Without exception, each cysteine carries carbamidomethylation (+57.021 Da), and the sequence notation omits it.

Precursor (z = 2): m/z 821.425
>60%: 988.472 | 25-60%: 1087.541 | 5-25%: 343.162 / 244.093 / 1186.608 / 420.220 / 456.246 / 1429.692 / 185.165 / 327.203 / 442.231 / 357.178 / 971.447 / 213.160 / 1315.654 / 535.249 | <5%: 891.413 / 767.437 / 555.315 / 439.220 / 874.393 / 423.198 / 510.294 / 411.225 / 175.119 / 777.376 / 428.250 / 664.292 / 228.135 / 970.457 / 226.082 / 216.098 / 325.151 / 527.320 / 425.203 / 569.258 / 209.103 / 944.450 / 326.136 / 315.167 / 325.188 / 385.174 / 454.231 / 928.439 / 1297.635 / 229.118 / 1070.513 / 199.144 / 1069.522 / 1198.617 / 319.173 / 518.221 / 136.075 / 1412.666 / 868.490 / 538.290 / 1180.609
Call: VINEVVPNLEDTSGR
Confidence: very strong, 99%
Modifications: none | Monoisotopic mass: 1640.8370 Da | Intensity explained: 91% | Cleavages seen: 12 of 14 | Neutral mass: 1640.835 Da | Order not fixed by the main ion series: V1-I2, S13-G14
Assigned peaks: y1 at 175.119, y3 at 319.173, y4 at 420.220, y5 at 535.249, y6 at 664.292, y7 at 777.376, y8 at 891.413, y9 at 988.472, y10 at 1087.541, y11 at 1186.608, y12 at 1315.654, y13 at 1429.692, b2 at 213.160, b3 at 327.203, b4 at 456.246, b5 at 555.315, y5-NH3 at 518.221, y8-NH3 at 874.393, y9-H2O at 970.457, y9-NH3 at 971.447, y10-H2O at 1069.522, y10-NH3 at 1070.513, y12-H2O at 1297.635, y13-NH3 at 1412.666, b4-NH3 at 439.220, b5-NH3 at 538.290, a2 at 185.165, a4 at 428.250, a5 at 527.320, int. VV at 199.144, int. NE-CO at 216.098, int. NE-H2O at 226.082, int. IN at 228.135, int. EV at 229.118, int. NE at 244.093, int. NEV-H2O at 325.151, int. PNL at 325.188, int. NEV at 343.162, int. INE at 357.178, int. NEVV at 442.231, int. PNLE at 454.231, int. PNLED at 569.258

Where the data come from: Experimental condition: organism: Cuerna striata; material: spermatostyles (pooled from several males); extract: SDS-PAGE gel slice, in-gel tryptic digest; fraction: gel slice 3. Enzymatic digestion was performed using trypsin. The mass spectrometer used for acquisition was Orbitrap Fusion Lumos.